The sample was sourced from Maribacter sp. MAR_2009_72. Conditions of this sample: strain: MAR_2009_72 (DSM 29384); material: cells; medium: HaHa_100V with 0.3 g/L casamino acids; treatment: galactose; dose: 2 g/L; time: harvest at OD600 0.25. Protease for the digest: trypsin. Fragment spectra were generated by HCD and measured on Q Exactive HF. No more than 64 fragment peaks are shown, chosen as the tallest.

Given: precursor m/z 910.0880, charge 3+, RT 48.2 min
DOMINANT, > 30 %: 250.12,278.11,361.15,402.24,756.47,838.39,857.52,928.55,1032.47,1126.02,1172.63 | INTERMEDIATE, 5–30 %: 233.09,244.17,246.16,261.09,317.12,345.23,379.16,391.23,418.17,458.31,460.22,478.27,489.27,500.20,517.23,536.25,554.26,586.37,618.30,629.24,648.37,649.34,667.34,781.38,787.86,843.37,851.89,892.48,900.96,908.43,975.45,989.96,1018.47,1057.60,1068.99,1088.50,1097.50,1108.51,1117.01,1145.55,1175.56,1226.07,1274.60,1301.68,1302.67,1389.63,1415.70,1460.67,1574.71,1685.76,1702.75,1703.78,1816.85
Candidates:
  NYTVGGTGYLQNADEIGHGYESPGTK (near certain)
Mods: none
Formula: C118H174N32O43
Error: +0.3 ppm
Share of listed intensity explained: 61%
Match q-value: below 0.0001
Stretches of unproven order: N1-Y2, P23-K26
Explained peaks: 361.15 b(3)-H2O | 250.12 a(2) | 278.11 b(2) | 1126.02 y(22)++ | 402.24 y(4) | 1032.47 y(10) | 838.39 y(8) | 489.27 y(5) | 379.16 b(3) | 1574.71 y(15) | 460.22 b(4)-H2O | 1175.56 y(23)++ | 1097.50 y(21)++ | 1018.47 y(19)++ | 908.43 y(17)++ | 1389.63 y(13) | 1117.01 y(22)-H2O++ | 1145.55 y(11) | 1226.07 y(24)++ | 261.09 b(2)-NH3 | 1460.67 y(14) | 1274.60 y(12) | 618.30 y(6) | 975.45 y(9) | 851.89 y(16)++ | 1702.75 y(16) | 843.37 y(16)-NH3++ | 1685.76 y(16)-NH3 | 989.96 y(18)++ | 1088.50 y(21)-H2O++ | 787.86 y(15)++ | 781.38 y(7) | 1068.99 y(20)++ | 517.23 b(5)-H2O
Likely also present: VSTDNEDEATGLQIVAR (2+, m/z 909.45): 246.16 y(2) | 345.23 y(3) | 458.31 y(4) | 586.37 y(5) | 756.47 y(7) | 857.52 y(8) | 928.55 y(9) | 1057.60 y(10) | 1172.63 y(11)